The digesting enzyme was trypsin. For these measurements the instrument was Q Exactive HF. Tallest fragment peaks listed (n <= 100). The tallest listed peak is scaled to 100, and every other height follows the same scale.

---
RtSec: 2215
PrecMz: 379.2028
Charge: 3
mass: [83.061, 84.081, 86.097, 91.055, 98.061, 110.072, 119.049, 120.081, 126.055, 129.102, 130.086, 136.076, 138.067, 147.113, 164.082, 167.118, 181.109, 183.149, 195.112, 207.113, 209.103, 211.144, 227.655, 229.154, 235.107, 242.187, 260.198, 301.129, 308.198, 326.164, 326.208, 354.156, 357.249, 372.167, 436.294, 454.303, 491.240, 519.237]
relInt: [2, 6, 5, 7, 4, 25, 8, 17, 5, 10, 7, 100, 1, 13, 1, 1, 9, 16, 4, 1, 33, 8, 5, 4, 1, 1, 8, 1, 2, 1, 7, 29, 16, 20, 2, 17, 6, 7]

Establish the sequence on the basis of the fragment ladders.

Neutral precursor mass: 1134.587 Da, from m/z 379.2028 at charge 3+.

y fragments, read from the C-terminus, starting with one water and one proton (19.018):
y1 147.113: +128.095 = K
y2 260.198: +113.085 = L/I
y3 357.249: +97.051 = P
y4 454.303: +97.054 = P
Last y ion to MH+: 681.29 = an unread stretch

b series, N-terminal residue first, counted from a proton (1.007):
b2 209.103: +208.096 = a gap that could be A + H
b3 372.167: +163.064 = Y
b4 519.237: +147.070 = F

Across the two ladders, b 519.237 to the complement of y 454.303: 163.06 = Y

Combined: {208.096}YFYPPLK. These steps give only the mass of each gap. Leu and Ile weigh the same, so both are written L.

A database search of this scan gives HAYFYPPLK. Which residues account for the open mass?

208.096: HA, 208.096 by calculation
Whole peptide: calculated 1134.586 Da, measured 1134.587.

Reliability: firm, 99%
Labelled peaks: 84.081 immonium K-NH3, 86.097 immonium L/I, 110.072 immonium H, 120.081 immonium F, 129.102 y1-H2O, 130.086 y1-NH3, 136.076 immonium Y, 147.113 y1, 167.118 PP-CO internal, 181.109 a2, 183.149 PL-CO internal, 195.112 PP internal, 207.113 AY-CO internal, 209.103 b2, 211.144 PL internal, 227.655 y4 2+, 235.107 AY internal, 242.187 y2-H2O, 260.198 y2, 308.198 PPL internal, 354.156 b3-H2O, 357.249 y3, 372.167 b3, 436.294 y4-H2O, 454.303 y4, 491.240 a4, 519.237 b4